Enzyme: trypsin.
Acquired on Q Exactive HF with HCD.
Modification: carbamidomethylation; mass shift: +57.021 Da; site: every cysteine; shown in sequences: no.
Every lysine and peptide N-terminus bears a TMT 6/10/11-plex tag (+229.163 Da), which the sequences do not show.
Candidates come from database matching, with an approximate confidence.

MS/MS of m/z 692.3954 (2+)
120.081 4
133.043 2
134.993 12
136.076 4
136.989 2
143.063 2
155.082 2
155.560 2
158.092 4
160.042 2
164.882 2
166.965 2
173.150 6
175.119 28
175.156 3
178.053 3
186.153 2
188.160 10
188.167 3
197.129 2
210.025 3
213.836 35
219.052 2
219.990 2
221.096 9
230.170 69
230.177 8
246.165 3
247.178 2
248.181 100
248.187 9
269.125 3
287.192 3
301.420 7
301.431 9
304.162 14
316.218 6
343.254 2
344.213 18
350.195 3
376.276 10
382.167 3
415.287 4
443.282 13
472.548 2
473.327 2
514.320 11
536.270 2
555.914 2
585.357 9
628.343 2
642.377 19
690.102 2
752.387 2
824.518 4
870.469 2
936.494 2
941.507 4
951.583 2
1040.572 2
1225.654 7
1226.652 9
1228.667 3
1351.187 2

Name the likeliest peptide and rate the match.
NVAAGPLVEER, probability 0.99

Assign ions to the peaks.
mz,ion
175.119,y1
304.162,y2
870.469,y8
941.507,y9
1040.572,y10
344.213,b1
443.282,b2
514.320,b3
585.357,b4
642.377,b5
951.583,b8
158.092,y1-NH3
316.218,a1
415.287,a2
230.170,whole tag

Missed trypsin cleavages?
Zero missed sites.